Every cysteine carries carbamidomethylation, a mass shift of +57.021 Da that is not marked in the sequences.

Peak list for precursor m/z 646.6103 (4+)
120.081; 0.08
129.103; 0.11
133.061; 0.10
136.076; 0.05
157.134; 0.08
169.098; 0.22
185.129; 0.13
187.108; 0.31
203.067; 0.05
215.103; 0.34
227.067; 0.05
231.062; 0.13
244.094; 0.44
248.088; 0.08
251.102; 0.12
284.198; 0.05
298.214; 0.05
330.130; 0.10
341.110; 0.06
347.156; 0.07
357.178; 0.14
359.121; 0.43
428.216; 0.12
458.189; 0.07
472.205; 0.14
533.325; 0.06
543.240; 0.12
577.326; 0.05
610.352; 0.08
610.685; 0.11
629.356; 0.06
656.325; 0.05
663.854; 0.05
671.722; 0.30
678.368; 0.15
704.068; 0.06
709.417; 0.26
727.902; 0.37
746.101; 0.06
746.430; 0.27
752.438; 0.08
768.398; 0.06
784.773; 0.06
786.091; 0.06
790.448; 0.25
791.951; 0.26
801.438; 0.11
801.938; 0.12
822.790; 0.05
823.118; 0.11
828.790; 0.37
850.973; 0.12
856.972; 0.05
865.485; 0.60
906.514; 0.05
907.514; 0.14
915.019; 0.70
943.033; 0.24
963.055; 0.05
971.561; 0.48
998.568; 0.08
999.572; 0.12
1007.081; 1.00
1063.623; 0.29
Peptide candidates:
#1 VDDQIAIVFKVFNRYLEVMRK	0.99
Mods: none
Theoretical neutral mass: 2582.4043 Da
Error: +3.0 ppm
Bonds covered: 12 of 20
Protein: Serine/threonine-protein phosphatase 2A activator (PTPA, Q15257)
Protein positions: 209-229
Assignments: 533.325: y(4); 678.368: y(10)++; 727.902: y(11)++; 791.951: y(12)++; 865.485: y(13)++; 577.326: y(13)+++; 915.019: y(14)++; 610.352: y(14)+++; 971.561: y(15)++; 1007.081: y(16)++; 671.722: y(16)+++; 1063.623: y(17)++; 709.417: y(17)+++; 790.448: y(19)+++; 828.790: y(20)+++; 215.103: b(2); 330.130: b(3); 458.189: b(4); 129.103: y(1)-H2O; 856.972: y(13)-NH3++; 906.514: y(14)-NH3++; 963.055: y(15)-NH3++; 998.568: y(16)-NH3++; 187.108: a(2); 157.134: internal IA-CO; 185.129: internal IA; 203.067: internal DD-CO; 231.062: internal DD; 244.094: internal DQ; 284.198: internal AIV; 298.214: internal IAI; 357.178: internal DQI; 359.121: internal DDQ; 428.216: internal DQIA; 472.205: internal DDQI; 120.081: F immonium; 136.076: Y immonium; 610.685: y(14)+++ M+1

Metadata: This sample is of Homo sapiens origin. Enzyme: trypsin. The method of fragmentation was HCD.